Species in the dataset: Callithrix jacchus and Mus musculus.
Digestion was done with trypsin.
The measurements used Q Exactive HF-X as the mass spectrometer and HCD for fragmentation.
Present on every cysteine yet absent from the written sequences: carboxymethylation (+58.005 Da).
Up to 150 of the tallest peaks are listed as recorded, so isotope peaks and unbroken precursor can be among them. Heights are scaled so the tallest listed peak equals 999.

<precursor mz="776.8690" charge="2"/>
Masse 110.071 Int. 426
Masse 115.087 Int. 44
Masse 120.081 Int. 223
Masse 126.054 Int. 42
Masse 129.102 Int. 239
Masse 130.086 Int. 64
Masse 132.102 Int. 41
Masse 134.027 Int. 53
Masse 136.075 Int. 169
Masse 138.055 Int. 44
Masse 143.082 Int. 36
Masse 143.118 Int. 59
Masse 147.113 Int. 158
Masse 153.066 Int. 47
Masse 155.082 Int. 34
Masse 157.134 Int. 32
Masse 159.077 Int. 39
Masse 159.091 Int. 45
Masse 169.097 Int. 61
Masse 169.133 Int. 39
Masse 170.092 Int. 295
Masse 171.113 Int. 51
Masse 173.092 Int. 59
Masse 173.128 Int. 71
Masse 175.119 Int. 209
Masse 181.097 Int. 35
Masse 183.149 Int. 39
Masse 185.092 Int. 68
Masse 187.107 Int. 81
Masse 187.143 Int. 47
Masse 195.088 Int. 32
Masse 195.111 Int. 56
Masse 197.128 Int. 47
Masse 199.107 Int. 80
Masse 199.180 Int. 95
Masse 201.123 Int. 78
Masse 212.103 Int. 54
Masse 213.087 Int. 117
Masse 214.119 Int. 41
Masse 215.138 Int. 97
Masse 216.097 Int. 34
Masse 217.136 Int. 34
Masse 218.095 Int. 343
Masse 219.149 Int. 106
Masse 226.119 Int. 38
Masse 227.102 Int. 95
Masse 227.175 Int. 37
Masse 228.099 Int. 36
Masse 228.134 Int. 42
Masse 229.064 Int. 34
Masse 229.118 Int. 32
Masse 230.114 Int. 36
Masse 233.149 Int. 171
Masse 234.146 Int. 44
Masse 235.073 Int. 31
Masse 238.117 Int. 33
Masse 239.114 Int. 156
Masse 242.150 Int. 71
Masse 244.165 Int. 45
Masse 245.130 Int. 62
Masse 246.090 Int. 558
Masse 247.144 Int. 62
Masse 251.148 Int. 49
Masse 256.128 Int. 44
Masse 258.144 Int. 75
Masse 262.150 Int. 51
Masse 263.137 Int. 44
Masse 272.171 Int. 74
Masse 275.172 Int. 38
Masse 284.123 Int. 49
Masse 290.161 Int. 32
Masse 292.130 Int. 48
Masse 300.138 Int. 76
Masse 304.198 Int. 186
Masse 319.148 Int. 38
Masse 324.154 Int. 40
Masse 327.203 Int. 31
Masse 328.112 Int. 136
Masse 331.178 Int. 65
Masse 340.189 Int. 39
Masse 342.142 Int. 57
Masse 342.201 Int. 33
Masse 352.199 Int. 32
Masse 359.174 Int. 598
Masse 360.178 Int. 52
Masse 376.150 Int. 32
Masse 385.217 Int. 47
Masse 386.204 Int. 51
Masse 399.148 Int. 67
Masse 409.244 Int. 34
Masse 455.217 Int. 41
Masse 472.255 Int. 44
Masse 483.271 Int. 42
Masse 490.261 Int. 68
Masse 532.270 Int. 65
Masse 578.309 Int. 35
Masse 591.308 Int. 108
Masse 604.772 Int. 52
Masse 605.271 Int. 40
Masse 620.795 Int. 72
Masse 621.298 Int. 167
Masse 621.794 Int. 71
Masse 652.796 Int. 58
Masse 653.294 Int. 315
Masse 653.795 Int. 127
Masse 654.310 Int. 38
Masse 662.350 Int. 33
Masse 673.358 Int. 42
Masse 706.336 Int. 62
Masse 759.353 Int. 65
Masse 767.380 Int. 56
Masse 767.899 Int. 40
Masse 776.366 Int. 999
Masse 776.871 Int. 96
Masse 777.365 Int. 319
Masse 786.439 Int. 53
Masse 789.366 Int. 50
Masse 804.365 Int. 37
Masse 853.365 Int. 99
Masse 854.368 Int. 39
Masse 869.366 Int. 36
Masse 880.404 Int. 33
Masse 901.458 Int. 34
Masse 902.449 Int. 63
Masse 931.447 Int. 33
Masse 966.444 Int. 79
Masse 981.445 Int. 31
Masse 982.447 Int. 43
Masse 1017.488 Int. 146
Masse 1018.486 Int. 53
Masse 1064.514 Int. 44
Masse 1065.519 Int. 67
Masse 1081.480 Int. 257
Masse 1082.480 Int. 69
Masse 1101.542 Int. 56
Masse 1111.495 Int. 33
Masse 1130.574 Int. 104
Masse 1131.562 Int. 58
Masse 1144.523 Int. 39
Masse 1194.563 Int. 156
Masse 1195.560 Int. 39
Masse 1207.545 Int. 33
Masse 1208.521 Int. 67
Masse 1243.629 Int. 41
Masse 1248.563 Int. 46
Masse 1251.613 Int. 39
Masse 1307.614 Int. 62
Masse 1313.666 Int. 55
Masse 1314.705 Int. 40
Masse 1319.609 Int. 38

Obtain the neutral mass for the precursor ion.
1551.723 Da, found by subtracting 1.00728 from the m/z and multiplying the difference by 2.

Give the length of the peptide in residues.
13 residues long.

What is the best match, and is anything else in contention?
NMLIDIM(ox)DTSQQK, 99%

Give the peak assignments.
147.113: y1 +K | 275.172: y2 +Q | 490.261: y4 +SQ | 591.308: y5 +T | 706.336: y6 +D | 853.365: y7 +M(ox) | 1081.480: y9 +DI | 1194.563: y10 +I | 246.090: b2 +NM | 359.174: b3 +L | 472.255: b4 +I | 129.102: y1-18 | 130.086: y1-17 | 258.144: y2-17 | 385.217: y3-18 | 386.204: y3-17 | 789.366: y7-64 | 1017.488: y9-64 | 229.064: b2-17 | 218.095: a2 | 331.178: a3 | 776.871: prec^2 | 342.201: int(LID) | 376.150: int(DIM(ox)) | 360.178: b3 isotope | 854.368: y7 isotope | 1018.486: y9-64 isotope | 1082.480: y9 isotope | 1195.560: y10 isotope